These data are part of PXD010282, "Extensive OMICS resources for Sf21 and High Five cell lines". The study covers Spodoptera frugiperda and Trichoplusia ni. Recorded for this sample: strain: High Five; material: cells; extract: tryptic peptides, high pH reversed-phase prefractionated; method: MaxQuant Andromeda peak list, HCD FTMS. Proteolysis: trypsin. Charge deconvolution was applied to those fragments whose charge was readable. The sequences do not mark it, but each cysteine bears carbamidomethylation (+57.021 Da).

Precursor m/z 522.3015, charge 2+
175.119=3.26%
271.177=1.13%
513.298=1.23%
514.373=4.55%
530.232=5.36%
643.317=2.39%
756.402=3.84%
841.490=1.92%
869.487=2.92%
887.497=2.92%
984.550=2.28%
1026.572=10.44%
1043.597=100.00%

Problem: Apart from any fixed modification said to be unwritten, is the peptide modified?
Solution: No, none to report.

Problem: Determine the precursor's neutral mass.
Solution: By the relation M = (m/z − 1.00728) × 2, M is 1042.588 Da.

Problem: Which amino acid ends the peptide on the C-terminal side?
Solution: R, that is, arginine.

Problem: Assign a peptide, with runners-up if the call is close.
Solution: {"RSGNDLIIR": 0.99}

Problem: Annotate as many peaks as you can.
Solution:
175.12: y1
514.37: y4
887.50: y8
530.23: b5
643.32: b6
756.40: b7
869.49: b8
271.18: y2-NH3
841.49: a8
513.30: precursor-H2O^2
1043.60: precursor

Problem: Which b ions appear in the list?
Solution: b5, b6, b7 and b8.